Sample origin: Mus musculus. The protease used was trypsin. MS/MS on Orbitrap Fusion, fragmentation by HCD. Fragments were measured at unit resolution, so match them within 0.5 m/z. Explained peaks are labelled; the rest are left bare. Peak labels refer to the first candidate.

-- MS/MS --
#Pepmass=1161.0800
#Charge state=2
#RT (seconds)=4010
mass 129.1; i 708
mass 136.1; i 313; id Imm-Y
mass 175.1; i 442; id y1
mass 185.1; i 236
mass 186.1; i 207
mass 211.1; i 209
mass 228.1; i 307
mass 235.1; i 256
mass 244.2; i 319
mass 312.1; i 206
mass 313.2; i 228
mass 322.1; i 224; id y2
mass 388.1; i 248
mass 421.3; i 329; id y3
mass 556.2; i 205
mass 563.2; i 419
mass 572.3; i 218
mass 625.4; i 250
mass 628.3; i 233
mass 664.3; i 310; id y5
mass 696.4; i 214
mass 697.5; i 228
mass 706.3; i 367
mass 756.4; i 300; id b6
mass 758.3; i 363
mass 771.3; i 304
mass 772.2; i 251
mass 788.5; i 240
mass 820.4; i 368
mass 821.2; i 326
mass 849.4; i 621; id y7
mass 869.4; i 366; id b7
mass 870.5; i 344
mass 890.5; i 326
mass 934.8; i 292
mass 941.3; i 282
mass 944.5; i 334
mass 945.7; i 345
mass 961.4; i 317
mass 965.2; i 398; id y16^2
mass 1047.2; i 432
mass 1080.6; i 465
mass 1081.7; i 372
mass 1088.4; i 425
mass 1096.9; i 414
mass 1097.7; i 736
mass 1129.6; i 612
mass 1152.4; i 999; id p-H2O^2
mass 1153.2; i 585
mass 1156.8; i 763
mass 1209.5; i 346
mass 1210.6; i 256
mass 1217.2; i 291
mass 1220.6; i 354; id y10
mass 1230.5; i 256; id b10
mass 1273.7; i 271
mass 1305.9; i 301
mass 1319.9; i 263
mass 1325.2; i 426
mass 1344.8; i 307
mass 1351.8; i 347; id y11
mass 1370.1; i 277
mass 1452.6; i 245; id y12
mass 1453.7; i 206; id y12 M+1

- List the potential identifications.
  KTYFSELTMELEGKQDVFR
How sure: high

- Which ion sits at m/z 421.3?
  m/z 421.3 represents y3, namely the last 3 residues (VFR), charge 1+.

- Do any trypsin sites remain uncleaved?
  Cleavage did not occur after K1 and K14; the total is 2.

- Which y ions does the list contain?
  y1, y2, y3, y5, y7, y10, y11, y12 and y16.